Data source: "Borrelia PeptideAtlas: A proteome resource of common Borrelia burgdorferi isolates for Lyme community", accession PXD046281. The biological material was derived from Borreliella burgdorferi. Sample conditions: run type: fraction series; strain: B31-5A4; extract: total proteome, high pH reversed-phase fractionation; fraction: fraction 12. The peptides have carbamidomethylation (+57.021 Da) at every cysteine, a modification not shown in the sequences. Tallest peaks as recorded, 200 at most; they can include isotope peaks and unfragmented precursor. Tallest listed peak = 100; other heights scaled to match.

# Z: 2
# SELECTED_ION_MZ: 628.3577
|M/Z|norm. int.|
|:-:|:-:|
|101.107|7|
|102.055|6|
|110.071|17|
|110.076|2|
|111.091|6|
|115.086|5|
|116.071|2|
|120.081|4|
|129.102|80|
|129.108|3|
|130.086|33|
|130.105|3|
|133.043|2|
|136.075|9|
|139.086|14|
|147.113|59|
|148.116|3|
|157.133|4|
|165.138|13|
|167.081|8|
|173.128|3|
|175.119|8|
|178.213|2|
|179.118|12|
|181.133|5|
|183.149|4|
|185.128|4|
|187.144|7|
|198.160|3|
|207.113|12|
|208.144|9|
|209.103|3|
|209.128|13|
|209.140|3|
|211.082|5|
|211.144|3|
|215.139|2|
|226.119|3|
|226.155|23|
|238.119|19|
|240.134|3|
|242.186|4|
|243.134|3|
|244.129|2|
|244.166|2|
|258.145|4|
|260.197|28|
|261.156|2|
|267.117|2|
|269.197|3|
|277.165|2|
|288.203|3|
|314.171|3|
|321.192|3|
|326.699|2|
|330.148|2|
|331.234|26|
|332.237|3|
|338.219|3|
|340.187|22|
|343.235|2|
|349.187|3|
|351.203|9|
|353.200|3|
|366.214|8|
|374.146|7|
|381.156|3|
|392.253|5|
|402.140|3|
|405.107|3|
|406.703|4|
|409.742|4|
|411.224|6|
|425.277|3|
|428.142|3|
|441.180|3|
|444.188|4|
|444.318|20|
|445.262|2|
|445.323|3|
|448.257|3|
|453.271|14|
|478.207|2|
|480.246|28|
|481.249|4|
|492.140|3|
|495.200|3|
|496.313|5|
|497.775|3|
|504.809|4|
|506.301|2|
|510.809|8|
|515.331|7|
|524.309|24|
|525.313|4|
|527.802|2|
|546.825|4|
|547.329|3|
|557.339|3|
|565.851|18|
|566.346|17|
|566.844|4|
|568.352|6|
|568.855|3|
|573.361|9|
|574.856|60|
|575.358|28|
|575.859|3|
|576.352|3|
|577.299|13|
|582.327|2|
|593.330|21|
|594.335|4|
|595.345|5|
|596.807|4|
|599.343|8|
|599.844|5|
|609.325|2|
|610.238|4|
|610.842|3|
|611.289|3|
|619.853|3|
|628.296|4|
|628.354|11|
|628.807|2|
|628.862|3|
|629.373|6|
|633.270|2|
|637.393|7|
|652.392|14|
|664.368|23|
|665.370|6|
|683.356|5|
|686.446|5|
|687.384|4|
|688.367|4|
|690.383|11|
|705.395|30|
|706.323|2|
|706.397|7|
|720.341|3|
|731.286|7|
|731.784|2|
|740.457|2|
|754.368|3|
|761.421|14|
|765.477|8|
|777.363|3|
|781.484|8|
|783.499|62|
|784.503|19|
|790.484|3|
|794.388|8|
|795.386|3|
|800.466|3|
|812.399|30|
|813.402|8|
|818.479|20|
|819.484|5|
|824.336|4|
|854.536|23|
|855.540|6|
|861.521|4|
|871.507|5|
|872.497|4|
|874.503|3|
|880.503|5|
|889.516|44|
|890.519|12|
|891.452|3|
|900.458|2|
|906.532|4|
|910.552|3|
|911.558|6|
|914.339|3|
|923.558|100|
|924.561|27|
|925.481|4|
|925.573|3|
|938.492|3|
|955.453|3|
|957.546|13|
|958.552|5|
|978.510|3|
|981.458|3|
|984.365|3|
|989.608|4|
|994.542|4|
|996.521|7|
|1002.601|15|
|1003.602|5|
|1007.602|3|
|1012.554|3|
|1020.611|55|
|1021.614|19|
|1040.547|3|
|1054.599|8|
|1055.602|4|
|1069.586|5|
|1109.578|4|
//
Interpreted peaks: -
Putative peptide: no peptide assigned
Observed mass: 1254.701 Da